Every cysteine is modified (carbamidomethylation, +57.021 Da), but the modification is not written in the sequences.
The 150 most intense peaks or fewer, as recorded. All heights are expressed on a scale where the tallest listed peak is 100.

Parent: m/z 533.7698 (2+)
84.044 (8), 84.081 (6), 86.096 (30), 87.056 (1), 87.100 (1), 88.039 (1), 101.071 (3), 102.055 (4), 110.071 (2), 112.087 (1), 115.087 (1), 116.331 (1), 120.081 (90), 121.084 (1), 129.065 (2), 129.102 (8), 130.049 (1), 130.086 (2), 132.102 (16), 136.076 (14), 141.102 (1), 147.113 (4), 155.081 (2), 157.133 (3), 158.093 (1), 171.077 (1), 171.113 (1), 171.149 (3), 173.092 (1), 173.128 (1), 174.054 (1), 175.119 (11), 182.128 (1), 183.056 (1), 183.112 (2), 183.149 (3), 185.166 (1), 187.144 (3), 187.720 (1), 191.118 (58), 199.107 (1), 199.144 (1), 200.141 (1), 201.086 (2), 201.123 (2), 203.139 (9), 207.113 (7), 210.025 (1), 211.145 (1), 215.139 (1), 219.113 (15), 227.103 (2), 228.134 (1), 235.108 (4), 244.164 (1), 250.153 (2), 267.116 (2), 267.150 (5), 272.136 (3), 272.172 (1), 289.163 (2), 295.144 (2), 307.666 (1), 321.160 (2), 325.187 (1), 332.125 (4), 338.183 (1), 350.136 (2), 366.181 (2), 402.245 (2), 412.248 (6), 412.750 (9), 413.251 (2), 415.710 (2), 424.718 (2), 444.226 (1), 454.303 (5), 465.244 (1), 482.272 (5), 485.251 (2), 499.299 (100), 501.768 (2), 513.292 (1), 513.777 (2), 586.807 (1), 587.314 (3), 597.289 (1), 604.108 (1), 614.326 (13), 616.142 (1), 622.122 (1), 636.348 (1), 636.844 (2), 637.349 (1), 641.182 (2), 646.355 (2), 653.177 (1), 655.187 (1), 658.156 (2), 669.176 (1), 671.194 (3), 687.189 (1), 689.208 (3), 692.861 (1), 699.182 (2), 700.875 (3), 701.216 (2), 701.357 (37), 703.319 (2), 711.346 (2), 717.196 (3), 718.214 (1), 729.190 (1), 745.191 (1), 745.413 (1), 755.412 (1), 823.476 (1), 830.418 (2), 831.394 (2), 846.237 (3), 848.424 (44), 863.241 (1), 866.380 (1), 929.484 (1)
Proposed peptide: AFFSDPINR
ID confidence: 99%
Lower-ranked matches: -
Mass error: +0.7 ppm; Intensity explained: 69%; Species: Pisum sativum; Precursor neutral mass: 1065.525 Da; Residues the ladder does not order: A1-F2
What each peak is: 175.119 -> y1, 289.163 -> y2, 402.245 -> y3, 499.299 -> y4, 250.153 -> y4^2, 614.326 -> y5, 307.666 -> y5^2, 701.357 -> y6, 848.424 -> y7, 424.718 -> y7^2, 219.113 -> b2, 366.181 -> b3, 158.093 -> y1-NH3, 272.136 -> y2-NH3, 482.272 -> y4-NH3, 830.418 -> y7-H2O, 831.394 -> y7-NH3, 415.710 -> y7-H2O^2, 191.118 -> a2, 338.183 -> a3, 183.149 -> int. PI-CO, 200.141 -> int. IN-CO, 207.113 -> int. FS-CO, 211.145 -> int. PI, 228.134 -> int. IN, 235.108 -> int. FS, 267.150 -> int. FF-CO, 295.144 -> int. FF, 325.187 -> int. PIN, 332.125 -> int. FSD-H2O, 350.136 -> int. FSD, 86.096 -> imm(L/I), 87.056 -> imm(N), 88.039 -> imm(D), 112.087 -> imm(R-NH3), 120.081 -> imm(F), 87.100 -> imm(L/I)+i, 121.084 -> imm(F)+i

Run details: organism=Lathyrus oleraceus. Experimental condition: material: chloroplast membrane fraction; extract: sucrose gradient membrane fraction, in-gel tryptic digest. Proteins were proteolysed with trypsin. Instrument: Orbitrap Eclipse.